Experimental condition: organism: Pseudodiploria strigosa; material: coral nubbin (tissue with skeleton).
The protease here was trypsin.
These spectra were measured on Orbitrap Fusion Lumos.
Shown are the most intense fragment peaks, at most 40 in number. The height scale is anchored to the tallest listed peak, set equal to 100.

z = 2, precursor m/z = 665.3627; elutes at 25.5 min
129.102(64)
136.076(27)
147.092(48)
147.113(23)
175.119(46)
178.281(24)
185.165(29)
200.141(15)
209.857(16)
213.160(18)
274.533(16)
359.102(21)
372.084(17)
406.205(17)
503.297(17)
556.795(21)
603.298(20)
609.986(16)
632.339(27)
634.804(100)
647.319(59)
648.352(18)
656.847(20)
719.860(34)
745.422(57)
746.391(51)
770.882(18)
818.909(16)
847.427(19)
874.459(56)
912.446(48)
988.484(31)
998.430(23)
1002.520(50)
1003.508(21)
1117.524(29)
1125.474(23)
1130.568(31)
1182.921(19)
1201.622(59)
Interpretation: KAQQELETVQR (99%)
PTMs: none | Formula: C55H96N18O20 | Calculated monoisotopic mass: 1328.7048 Da | Matched intensity: 32% | Cleavages seen: 8 of 10 | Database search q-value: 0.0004 | Neutral mass: 1328.711 Da
Ion assignments: 175.119 (y(1)) | 200.141 (b(2)) | 503.297 (y(4)) | 556.795 (y(9)-18^2) | 632.339 (y(5)) | 656.847 (prec-17^2) | 745.422 (y(6)) | 874.459 (y(7)) | 1002.520 (y(8)) | 1130.568 (y(9)) | 1201.622 (y(10))